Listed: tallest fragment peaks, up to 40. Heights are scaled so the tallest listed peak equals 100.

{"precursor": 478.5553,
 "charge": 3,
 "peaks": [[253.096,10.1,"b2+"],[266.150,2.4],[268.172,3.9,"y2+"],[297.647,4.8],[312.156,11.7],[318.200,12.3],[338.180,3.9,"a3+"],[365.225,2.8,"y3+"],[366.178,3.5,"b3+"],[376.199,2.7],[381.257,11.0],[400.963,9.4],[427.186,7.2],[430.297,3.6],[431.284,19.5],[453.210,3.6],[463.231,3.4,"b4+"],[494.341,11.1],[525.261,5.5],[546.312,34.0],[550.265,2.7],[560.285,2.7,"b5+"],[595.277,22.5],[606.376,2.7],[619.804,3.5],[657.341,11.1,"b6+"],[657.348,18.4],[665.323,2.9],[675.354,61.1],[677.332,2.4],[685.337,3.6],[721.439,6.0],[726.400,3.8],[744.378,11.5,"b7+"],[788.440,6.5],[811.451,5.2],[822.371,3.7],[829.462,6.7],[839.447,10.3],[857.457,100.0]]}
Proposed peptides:
1. DHLPPPSSAS[+79.9663]PSR[+6.0201] - 85%
2. none of these - 15%
Modifications: phosphorylation on S10 and a heavy SILAC label on R13; Molecular formula: C51[13C]6H91N18O23P; Calculated mass: 1432.6443 Da; Precursor error: -0.2 ppm; Precursor neutral mass: 1432.644 Da

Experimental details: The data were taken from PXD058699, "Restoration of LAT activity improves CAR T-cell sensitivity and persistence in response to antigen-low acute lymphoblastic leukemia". Sample organism: Homo sapiens. Digested with trypsin. Acquired on Q Exactive HF-X. Note that fragments of known charge are reported as if singly charged.